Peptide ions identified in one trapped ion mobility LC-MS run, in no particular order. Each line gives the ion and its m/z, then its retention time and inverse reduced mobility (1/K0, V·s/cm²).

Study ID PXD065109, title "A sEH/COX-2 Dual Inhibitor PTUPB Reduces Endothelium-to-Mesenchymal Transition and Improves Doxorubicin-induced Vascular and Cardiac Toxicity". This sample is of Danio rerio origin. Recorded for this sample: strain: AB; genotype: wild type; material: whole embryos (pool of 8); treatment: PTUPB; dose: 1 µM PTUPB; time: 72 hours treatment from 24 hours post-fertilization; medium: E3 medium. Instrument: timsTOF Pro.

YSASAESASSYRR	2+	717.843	20.8	0.987
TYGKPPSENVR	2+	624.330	20.8	0.882
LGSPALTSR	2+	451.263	25.5	0.759
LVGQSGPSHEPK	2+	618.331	19.2	0.934
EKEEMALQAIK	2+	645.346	30.3	0.910
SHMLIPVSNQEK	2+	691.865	30.2	0.957
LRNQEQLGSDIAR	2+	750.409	25.6	0.984
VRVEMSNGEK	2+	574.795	20.5	0.882
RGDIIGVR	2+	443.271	24.8	0.782
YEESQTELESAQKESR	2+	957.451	23.5	1.092
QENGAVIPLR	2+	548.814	32.6	0.828
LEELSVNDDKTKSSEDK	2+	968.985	23.7	1.099
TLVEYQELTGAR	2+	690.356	56.3	0.944
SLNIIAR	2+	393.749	31.3	0.738
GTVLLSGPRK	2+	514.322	25.5	0.844
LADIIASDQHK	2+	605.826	27.3	0.914
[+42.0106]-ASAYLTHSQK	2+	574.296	27.6	0.894
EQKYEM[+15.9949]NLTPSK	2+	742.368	22.5	0.975
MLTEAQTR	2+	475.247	21.3	0.788
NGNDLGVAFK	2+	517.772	32.6	0.808
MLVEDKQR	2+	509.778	20.3	0.848
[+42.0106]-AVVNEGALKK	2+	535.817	28.3	0.839
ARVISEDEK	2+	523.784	18.0	0.832
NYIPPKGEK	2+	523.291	19.2	0.834
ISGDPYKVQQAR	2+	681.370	23.4	0.939
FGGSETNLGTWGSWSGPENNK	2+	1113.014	60.0	1.138
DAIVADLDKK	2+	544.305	29.0	0.845
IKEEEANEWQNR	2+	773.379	23.5	0.978
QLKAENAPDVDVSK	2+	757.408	25.7	0.981
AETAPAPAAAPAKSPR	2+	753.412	21.6	0.972
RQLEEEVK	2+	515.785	19.3	0.836
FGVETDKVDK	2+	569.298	24.4	0.884
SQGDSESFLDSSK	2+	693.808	27.8	0.932
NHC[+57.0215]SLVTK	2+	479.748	17.9	0.790
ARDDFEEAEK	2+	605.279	20.5	0.893
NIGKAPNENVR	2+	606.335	20.3	0.899
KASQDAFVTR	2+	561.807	21.8	0.849
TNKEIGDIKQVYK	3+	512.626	26.7	0.774
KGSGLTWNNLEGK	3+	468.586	33.5	0.737
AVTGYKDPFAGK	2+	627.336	30.1	0.917
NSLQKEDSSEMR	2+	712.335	19.5	0.934
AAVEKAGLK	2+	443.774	18.6	0.778
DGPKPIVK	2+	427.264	20.5	0.808
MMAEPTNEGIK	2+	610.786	27.0	0.857
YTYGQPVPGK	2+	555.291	25.3	0.847
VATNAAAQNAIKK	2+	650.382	20.7	0.969
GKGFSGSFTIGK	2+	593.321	32.6	0.883
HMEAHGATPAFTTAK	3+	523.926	24.2	0.821
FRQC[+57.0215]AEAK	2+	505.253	15.9	0.828
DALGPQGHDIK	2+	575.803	23.1	0.863
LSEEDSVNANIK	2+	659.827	26.5	0.909
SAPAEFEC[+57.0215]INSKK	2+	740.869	27.4	1.022
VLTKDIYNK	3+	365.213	23.9	0.688
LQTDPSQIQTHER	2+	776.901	24.0	1.012
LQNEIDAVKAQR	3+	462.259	25.9	0.776
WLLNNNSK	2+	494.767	32.7	0.797
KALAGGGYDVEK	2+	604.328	22.9	0.923
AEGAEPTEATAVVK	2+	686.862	27.0	0.933
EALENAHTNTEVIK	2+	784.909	25.9	1.012
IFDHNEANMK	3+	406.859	23.7	0.714
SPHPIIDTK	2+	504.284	23.0	0.781